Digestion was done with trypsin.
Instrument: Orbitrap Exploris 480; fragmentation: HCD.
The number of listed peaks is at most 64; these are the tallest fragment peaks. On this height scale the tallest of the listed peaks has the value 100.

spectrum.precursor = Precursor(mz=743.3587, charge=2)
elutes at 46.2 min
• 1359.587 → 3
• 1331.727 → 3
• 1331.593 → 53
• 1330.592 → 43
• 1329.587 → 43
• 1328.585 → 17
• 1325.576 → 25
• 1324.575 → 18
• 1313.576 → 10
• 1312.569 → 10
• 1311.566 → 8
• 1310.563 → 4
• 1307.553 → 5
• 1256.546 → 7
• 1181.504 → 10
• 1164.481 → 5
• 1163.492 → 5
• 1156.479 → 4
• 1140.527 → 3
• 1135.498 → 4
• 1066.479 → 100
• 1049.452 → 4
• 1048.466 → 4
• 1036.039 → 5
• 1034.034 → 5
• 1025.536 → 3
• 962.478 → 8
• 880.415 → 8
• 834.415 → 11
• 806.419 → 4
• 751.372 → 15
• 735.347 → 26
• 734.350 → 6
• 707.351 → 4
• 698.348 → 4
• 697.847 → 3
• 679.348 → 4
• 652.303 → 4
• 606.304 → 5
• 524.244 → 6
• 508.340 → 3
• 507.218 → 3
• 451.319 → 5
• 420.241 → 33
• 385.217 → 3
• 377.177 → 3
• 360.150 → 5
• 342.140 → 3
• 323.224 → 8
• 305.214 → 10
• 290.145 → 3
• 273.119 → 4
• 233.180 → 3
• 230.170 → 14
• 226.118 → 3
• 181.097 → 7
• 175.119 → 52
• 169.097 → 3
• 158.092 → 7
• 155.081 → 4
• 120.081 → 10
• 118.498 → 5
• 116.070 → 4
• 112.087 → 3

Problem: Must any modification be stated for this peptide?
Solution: Yes. Reportable: a TMTpro tag on the N-terminus and deamidation on N1.

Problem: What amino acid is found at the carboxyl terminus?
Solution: It is arginine (R).

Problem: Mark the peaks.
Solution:
* 175.119 = y1 +R
* 290.145 = y2 +D
* 377.177 = y3 +S
* 524.244 = y4 +F
* 652.303 = y5 +Q
* 751.372 = y6 +V
* 880.415 = y7 +E
* 1066.479 = y9 +GE
* 420.241 = b1 +(tmtpro)-N(deam)
* 606.304 = b3 +GE
* 735.347 = b4 +E
* 834.415 = b5 +V
* 962.478 = b6 +Q
* 158.092 = y1-NH3
* 273.119 = y2-NH3
* 360.150 = y3-NH3
* 507.218 = y4-NH3
* 1048.466 = y9-H2O
* 1049.452 = y9-NH3
* 707.351 = a4
* 806.419 = a5
* 734.350 = precursor-H2O^2+
* 112.087 = imm(R-NH3)
* 120.081 = imm(F)
* 305.214 = cleaved tag

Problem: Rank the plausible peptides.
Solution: (tmtpro)-N(deam)GEEVQFSDR
Confidence: high, 99%

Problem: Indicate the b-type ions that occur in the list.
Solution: b1, b3, b4, b5 and b6.